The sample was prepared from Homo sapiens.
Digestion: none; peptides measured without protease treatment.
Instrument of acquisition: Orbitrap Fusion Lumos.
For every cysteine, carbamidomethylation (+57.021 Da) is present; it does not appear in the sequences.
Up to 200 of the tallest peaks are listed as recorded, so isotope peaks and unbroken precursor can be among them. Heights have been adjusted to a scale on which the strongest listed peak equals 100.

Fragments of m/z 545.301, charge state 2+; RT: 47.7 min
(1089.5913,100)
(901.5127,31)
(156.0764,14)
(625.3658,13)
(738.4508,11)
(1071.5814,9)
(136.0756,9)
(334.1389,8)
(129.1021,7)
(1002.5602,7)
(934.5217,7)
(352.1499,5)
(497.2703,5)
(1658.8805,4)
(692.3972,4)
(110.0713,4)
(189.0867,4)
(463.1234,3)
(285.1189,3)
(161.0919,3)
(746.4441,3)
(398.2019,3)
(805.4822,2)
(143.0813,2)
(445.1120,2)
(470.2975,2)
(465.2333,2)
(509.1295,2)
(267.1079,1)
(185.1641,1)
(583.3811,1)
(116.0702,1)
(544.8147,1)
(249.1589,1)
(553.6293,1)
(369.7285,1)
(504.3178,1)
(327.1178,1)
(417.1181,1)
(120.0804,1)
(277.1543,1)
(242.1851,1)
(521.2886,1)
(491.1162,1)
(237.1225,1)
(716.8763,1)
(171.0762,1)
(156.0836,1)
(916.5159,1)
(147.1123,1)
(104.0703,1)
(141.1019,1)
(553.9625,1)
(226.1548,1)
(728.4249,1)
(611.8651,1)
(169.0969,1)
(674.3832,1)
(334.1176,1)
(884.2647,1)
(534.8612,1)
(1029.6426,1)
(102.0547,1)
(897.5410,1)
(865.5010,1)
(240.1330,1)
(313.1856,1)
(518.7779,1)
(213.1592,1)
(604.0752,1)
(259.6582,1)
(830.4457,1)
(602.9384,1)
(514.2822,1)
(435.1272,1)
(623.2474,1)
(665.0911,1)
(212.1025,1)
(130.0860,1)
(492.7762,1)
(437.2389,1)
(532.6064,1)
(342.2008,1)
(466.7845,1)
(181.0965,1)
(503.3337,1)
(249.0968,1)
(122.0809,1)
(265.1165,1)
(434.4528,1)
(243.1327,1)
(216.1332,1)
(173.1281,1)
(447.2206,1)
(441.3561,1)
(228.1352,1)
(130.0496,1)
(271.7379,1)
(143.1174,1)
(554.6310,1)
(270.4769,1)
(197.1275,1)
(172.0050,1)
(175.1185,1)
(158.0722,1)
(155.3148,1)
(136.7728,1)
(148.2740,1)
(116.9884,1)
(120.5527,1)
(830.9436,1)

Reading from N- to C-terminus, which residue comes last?
Histidine, written H.

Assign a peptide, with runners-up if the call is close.
STYLKVLEH
Conf.: 99%

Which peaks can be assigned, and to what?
[(156.0764, "y1+"), (285.1189, "y2+"), (398.2019, "y3+"), (497.2703, "y4+"), (625.3658, "y5+"), (313.1856, "y5++"), (738.4508, "y6+"), (369.7285, "y6++"), (901.5127, "y7+"), (1002.5602, "y8+"), (189.0867, "b2+"), (352.1499, "b3+"), (465.2333, "b4+"), (692.3972, "b6+"), (805.4822, "b7+"), (934.5217, "b8+"), (267.1079, "y2-H2O+"), (240.1330, "y4-H2O++"), (492.7762, "y8-H2O++"), (171.0762, "b2-H2O+"), (334.1389, "b3-H2O+"), (447.2206, "b4-H2O+"), (674.3832, "b6-H2O+"), (916.5159, "b8-H2O+"), (161.0919, "a2+"), (437.2389, "a4+"), (1089.5913, "parent+"), (185.1641, "VL-CO internal"), (213.1592, "VL internal"), (237.1225, "TY-CO internal"), (242.1851, "LK internal"), (243.1327, "LE internal"), (249.1589, "YL-CO internal"), (265.1165, "TY internal"), (277.1543, "YL internal"), (342.2008, "VLE internal"), (470.2975, "KVLE internal"), (504.3178, "YLKV internal"), (102.0547, "immonium E"), (110.0713, "immonium H"), (136.0756, "immonium Y")]

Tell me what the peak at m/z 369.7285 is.
m/z 369.7285 is due to y6++, that is, the last 6 residues (LKVLEH), charge 2+.

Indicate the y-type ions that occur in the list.
y1, y2, y3, y4, y5, y6, y7 and y8.

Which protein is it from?
Kinesin-like protein KIF24 (KIF24, Q5T7B8), residues 131 to 139.